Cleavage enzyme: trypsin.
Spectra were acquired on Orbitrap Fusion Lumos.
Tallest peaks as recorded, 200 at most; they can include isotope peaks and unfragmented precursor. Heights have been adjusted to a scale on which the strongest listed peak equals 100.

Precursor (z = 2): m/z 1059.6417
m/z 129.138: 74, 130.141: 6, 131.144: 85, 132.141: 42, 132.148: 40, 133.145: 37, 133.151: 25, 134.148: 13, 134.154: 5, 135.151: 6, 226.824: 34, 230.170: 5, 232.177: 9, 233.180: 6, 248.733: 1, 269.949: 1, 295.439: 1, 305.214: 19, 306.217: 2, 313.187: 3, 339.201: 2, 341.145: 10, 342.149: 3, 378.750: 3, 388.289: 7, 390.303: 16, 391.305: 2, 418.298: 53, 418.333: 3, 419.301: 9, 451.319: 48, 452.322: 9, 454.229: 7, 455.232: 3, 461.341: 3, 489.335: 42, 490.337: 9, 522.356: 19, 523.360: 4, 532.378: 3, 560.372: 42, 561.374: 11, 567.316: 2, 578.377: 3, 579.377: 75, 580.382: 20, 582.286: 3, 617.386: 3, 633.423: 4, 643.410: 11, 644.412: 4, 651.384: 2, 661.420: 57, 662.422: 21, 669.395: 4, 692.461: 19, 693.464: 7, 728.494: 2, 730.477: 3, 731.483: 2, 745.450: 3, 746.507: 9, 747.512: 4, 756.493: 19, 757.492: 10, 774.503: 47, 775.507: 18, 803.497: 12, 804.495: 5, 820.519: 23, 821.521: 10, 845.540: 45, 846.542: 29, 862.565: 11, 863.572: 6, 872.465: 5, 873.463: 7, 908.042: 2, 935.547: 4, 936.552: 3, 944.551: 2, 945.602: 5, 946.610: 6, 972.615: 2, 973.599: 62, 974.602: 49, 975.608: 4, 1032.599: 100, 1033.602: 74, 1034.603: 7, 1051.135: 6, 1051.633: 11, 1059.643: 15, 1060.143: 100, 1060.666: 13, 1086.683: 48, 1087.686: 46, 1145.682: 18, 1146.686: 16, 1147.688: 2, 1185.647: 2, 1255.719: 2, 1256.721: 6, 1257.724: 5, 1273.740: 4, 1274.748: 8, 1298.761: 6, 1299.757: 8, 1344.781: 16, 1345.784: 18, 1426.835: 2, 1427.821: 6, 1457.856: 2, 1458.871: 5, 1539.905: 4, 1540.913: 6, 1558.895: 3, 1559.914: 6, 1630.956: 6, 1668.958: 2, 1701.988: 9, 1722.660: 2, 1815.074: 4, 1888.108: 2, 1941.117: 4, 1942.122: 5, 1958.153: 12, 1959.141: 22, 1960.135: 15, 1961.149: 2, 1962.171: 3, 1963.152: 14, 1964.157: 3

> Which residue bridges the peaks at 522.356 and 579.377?
A gap of 57.021 fits glycine (G), residue mass 57.021.

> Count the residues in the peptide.
It has 15 residues.

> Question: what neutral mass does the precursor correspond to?
Using (m/z − 1.00728) × 2, the mass is 2117.269 Da.

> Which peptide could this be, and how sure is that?
(+304.21)-LAATIAQLPDQIGAK(+304.21)
Confidence: confident

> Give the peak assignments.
{"1032.599": "y(7)", "131.144": "reporter ion", "579.377": "y(3)", "1033.602": "y(7) 13C", "129.138": "reporter ion", "973.599": "b(7)", "661.420": "b(4)", "418.298": "b(1)", "974.602": "b(7) 13C", "451.319": "y(1)", "1086.683": "b(8)", "774.503": "b(5)", "1087.686": "b(8) 13C", "845.540": "b(6)", "489.335": "b(2)", "560.372": "b(3)", "132.141": "reporter ion", "132.148": "reporter ion", "133.145": "reporter ion", "846.542": "b(6) 13C", "133.151": "reporter ion", "820.519": "y(5)", "662.422": "b(4) 13C", "580.382": "y(3) 13C", "756.493": "b(5)-H2O", "305.214": "tag ion", "692.461": "y(4)", "522.356": "y(2)", "1145.682": "y(8)", "1345.784": "y(10) 13C", "775.507": "b(5) 13C", "1146.686": "y(8) 13C", "1344.781": "y(10)", "390.303": "a(1)", "1059.643": "precursor++", "134.148": "reporter ion", "803.497": "y(5)-NH3", "643.410": "b(4)-H2O", "1051.633": "precursor-NH3++ 13C", "561.374": "b(3) 13C", "757.492": "b(5)-H2O 13C", "821.521": "y(5) 13C", "341.145": "internal-PDQ", "490.337": "b(2) 13C", "746.507": "a(5)", "419.301": "b(1) 13C", "452.322": "y(1) 13C", "1299.757": "b(10) 13C", "1034.603": "y(7) 13C2", "693.464": "y(4) 13C", "454.229": "internal-QLPD", "1540.913": "b(12) 13C", "130.141": "reporter ion", "1051.135": "precursor-NH3++", "946.610": "a(7) 13C", "135.151": "reporter ion", "1298.761": "b(10)", "1256.721": "y(9)-NH3", "945.602": "a(7)", "134.154": "reporter ion", "804.495": "y(5)-NH3 13C", "1257.724": "y(9)-NH3 13C", "523.360": "y(2) 13C", "935.547": "y(6)", "644.412": "b(4)-H2O 13C", "1273.740": "y(9)", "975.608": "b(7) 13C2", "1539.905": "b(12)", "633.423": "a(4)", "747.512": "a(5) 13C", "313.187": "internal-IAQ", "936.552": "y(6) 13C", "461.341": "a(2)", "532.378": "a(3)", "455.232": "internal-QLPD 13C", "582.286": "internal-PDQIGA", "342.149": "internal-PDQ 13C", "1457.856": "y(11)", "1255.719": "y(9)-H2O", "306.217": "tag ion 13C", "1147.688": "y(8) 13C2", "339.201": "internal-QLP", "391.305": "a(1) 13C"}